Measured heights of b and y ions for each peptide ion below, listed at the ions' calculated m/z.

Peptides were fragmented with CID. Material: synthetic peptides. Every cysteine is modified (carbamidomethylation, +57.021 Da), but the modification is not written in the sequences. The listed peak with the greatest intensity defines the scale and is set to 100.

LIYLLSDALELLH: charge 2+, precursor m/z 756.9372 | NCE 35
- 227.175		2 b2
- 269.161		3 y2
- 348.208		2 y6^2
- 382.245		7 y3
- 390.239		7 b3
- 449.237		2 y8^2
- 503.323		9 b4
- 505.779		1 y9^2
- 511.287		20 y4
- 562.322		2 y10^2
- 616.407		14 b5
- 624.372		14 y5
- 643.853		28 y11^2
- 695.409		8 y6
- 700.395		100 y12^2
- 703.439		8 b6
- 810.436		9 y7
- 818.466		2 b7
- 889.503		6 b8
- 897.468		31 y8
- 1002.587		9 b9
- 1010.552		15 y9
- 1123.636		6 y10
- 1131.630		7 b10
- 1244.714		2 b11
- 1286.699		7 y11
- 1357.798		3 b12

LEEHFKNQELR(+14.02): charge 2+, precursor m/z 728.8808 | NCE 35
- 243.134		2 b2
- 302.219		41 y2
- 328.656		2 b5^2
- 337.185		1 y5^2
- 372.177		2 b3
- 401.233		3 y6^2
- 431.261		9 y3
- 449.725		3 b7^2
- 474.767		11 y7^2
- 509.235		18 b4
- 543.296		100 y8^2
- 559.320		17 y4
- 578.275		3 b9^2
- 607.817		95 y9^2
- 656.304		54 b5
- 672.339		26 y10^2
- 673.363		65 y5
- 784.399		20 b6
- 801.458		90 y6
- 898.442		3 b7
- 948.526		81 y7
- 1026.500		5 b8
- 1085.585		11 y8
- 1155.543		43 b9
- 1214.628		4 y9
- 1268.627		17 b10

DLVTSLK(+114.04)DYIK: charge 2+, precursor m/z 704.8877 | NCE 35
- 229.118		25 b2
- 260.197		14 y2
- 328.187		22 b3
- 390.716		4 y5^2
- 423.260		25 y3
- 429.234		19 b4
- 436.248		2 b7^2
- 447.258		6 y6^2
- 490.774		8 y7^2
- 493.761		3 b8^2
- 516.266		5 b5
- 538.287		44 y4
- 541.298		54 y8^2
- 575.293		11 b9^2
- 590.832		94 y9^2
- 629.350		29 b6
- 631.835		3 b10^2
- 647.374		39 y10^2
- 780.425		50 y5
- 871.488		17 b7
- 893.509		27 y6
- 980.541		62 y7
- 986.515		15 b8
- 1081.589		100 y8
- 1149.579		17 b9
- 1180.657		12 y9
- 1262.663		33 b10

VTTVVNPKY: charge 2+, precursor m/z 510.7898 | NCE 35
- 182.081		32 y1
- 201.123		27 b2
- 302.171		3 b3
- 310.176		10 y2
- 401.239		81 b4
- 407.229		39 y3
- 410.732		37 y7^2
- 420.253		95 b8^2
- 461.256		9 y8^2
- 500.308		19 b5
- 521.272		27 y4
- 614.351		14 b6
- 620.340		62 y5
- 711.404		10 b7
- 719.409		21 y6
- 820.456		100 y7
- 839.499		61 b8
- 921.504		6 y8

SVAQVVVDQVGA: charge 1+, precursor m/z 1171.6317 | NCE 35
- 485.272		1 b5
- 584.340		4 b6
- 588.299		2 y6
- 683.409		8 b7
- 687.367		2 y7
- 786.436		1 y8
- 798.436		6 b8
- 914.494		2 y9
- 926.494		25 b9
- 985.531		2 y10
- 1025.563		100 b10
- 1082.584		15 b11

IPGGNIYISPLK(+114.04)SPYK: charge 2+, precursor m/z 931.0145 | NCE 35
- 310.176		1 y2
- 325.187		1 b4
- 407.229		8 y3
- 439.230		14 b5
- 494.261		16 y4
- 552.314		7 b6
- 573.830		3 y9^2
- 655.361		1 y10^2
- 715.377		15 b7
- 736.399		6 y5
- 768.925		1 y12^2
- 797.435		2 y13^2
- 825.946		6 y14^2
- 828.461		24 b8
- 849.483		13 y6
- 857.962		2 b15^2
- 874.473		74 y15^2
- 915.493		4 b9
- 946.536		34 y7
- 1012.546		6 b10
- 1033.568		100 y8
- 1125.630		3 b11
- 1146.652		34 y9
- 1309.715		54 y10
- 1367.768		12 b12
- 1422.799		8 y11
- 1454.800		8 b13
- 1536.842		3 y12
- 1650.885		5 y14
- 1714.916		2 b15

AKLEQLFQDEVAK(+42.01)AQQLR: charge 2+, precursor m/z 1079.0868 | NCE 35
- 416.262		12 y3
- 442.266		5 b4
- 537.285		2 b9^2
- 544.320		21 y4
- 570.325		5 b5
- 600.323		2 y10^2
- 601.806		2 b10^2
- 615.357		71 y5
- 664.352		2 y11^2
- 683.409		20 b6
- 686.859		2 b12^2
- 771.912		2 b13^2
- 785.463		64 y6
- 794.428		2 y13^2
- 807.430		2 b14^2
- 830.477		20 b7
- 856.500		97 y7
- 858.457		5 y14^2
- 871.460		2 b15^2
- 922.979		4 y15^2
- 935.489		1 b16^2
- 955.568		42 y8
- 958.536		26 b8
- 979.521		5 y16^2
- 992.031		3 b17^2
- 1043.568		11 y17^2
- 1073.563		1 b9
- 1084.611		36 y9
- 1199.638		68 y10
- 1202.605		22 b10
- 1301.674		42 b11
- 1327.696		67 y11
- 1372.711		32 b12
- 1474.765		100 y12
- 1542.816		49 b13
- 1587.849		37 y13
- 1613.853		27 b14
- 1715.907		17 y14
- 1741.912		14 b15
- 1844.950		7 y15
- 1869.970		2 b16
- 1958.034		2 y16
- 1983.055		13 b17

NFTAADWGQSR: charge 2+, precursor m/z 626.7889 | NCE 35
- 262.151		44 y2
- 363.166		22 b3
- 374.672		3 y6^2
- 390.210		11 y3
- 434.203		8 b4
- 447.231		39 y4
- 505.241		22 b5
- 569.767		19 y10^2
- 620.267		6 b6
- 633.310		31 y5
- 748.337		61 y6
- 806.347		17 b7
- 819.374		67 y7
- 863.368		11 b8
- 890.411		61 y8
- 991.459		100 y9
- 1078.459		11 b10

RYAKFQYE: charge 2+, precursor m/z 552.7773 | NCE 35
- 311.124		54 y2
- 320.172		5 b2
- 357.676		2 y5^2
- 391.209		36 b3
- 393.195		1 y6^2
- 397.719		18 b6^2
- 439.182		10 y3
- 474.727		5 y7^2
- 479.251		68 b7^2
- 519.304		44 b4
- 586.251		5 y4
- 666.372		30 b5
- 714.346		6 y5
- 785.383		3 y6
- 794.431		100 b6
- 948.446		6 y7
- 957.494		4 b7

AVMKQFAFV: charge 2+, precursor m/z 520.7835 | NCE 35
- 171.113		5 b2
- 265.155		35 y2
- 302.153		2 b3
- 336.192		5 y3
- 388.710		7 b7^2
- 430.248		2 b4
- 435.731		16 y7^2
- 462.244		100 b8^2
- 483.260		3 y4
- 558.307		2 b5
- 611.319		2 y5
- 705.375		14 b6
- 739.414		8 y6
- 776.412		66 b7
- 870.454		30 y7
- 923.481		31 b8